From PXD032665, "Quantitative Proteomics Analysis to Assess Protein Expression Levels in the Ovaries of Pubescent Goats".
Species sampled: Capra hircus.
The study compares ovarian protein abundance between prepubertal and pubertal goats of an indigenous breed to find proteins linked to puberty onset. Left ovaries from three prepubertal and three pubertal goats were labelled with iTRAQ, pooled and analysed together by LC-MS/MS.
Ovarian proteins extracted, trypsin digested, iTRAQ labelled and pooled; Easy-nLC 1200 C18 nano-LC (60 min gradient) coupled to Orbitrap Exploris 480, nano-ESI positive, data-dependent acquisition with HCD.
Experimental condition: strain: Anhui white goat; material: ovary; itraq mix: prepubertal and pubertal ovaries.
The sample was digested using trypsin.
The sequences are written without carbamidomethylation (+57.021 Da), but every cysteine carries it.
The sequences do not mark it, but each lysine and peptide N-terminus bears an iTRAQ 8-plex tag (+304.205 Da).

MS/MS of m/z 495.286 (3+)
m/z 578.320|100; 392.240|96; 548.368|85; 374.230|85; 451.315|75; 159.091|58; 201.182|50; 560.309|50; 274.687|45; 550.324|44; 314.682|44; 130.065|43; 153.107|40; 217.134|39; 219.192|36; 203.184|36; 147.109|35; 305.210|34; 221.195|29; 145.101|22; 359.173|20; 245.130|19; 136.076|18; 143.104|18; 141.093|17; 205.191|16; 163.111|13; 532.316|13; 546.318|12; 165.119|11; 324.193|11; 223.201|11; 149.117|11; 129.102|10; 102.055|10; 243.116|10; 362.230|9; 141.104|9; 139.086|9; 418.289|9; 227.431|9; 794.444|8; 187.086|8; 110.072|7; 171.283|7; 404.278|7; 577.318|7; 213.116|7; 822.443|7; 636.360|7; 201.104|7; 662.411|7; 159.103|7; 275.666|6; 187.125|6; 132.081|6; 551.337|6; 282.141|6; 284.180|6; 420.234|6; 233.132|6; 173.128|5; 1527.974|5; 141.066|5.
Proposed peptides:
1. SWPFNPK [strong]
Mods: only the fixed ones
Share of listed intensity explained: 42%
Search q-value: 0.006
Peak identities:
578.320: b2
392.240: b1
548.368: y2
451.315: y1
159.091: Imm-W
560.309: b2-H2O
274.687: y2++
550.324: a2
305.210: intact tag
794.444: a4
822.443: b4
662.411: y3